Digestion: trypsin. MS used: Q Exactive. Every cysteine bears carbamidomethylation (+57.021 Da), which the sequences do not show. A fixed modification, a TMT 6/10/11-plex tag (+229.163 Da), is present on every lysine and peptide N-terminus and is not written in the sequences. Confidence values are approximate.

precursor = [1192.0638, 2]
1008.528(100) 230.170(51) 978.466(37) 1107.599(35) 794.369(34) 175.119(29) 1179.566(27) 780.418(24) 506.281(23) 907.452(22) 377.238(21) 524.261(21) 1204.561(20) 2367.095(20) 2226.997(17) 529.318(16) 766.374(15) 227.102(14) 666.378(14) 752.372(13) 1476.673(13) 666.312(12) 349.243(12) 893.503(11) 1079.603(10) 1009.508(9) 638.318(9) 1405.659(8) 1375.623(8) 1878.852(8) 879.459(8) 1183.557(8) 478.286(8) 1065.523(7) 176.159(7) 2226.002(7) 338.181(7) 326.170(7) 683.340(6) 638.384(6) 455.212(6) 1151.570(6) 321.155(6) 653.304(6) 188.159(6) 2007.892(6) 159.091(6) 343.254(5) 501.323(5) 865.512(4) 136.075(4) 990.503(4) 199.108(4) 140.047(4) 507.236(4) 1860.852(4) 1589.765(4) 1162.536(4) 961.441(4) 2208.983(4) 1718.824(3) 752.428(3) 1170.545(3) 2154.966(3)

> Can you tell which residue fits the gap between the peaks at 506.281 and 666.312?
With a residue mass of 160.031, cysteine (C) with carbamidomethylation matches the gap of 160.031.

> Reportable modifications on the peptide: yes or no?
No.

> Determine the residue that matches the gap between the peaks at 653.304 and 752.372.
The distance between the peaks is 99.068, which fits the residue mass of valine (V), 99.068.

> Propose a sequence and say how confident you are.
#1 FECQITGNPEPEVEWYR, probability 99%

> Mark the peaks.
175.119 y1, 338.181 y2, 524.261 y3, 653.304 y4, 752.372 y5, 978.466 y7, 1204.561 y9, 1375.623 y11, 1476.673 y12, 1589.765 y13, 377.238 b1, 506.281 b2, 666.312 b3, 794.369 b4, 907.452 b5, 1065.523 b7, 1179.566 b8, 1405.659 b10, 321.155 y2-NH3, 507.236 y3-NH3, 961.441 y7-NH3, 1162.536 b8-NH3, 349.243 a1, 478.286 a2, 638.318 a3, 766.374 a4, 879.459 a5, 1151.570 a8, 1183.557 parent-NH3++, 199.108 internal-PE-CO, 227.102 internal-PE, 326.170 internal-PEV, 455.212 internal-EPEV, 136.075 Imm-Y, 159.091 Imm-W, 230.170 cleaved tag

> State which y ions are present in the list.
y1, y2, y3, y4, y5, y7, y9, y11, y12 and y13.

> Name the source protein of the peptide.
Obscurin (obscurin, I2G9D9), residues 162 to 178.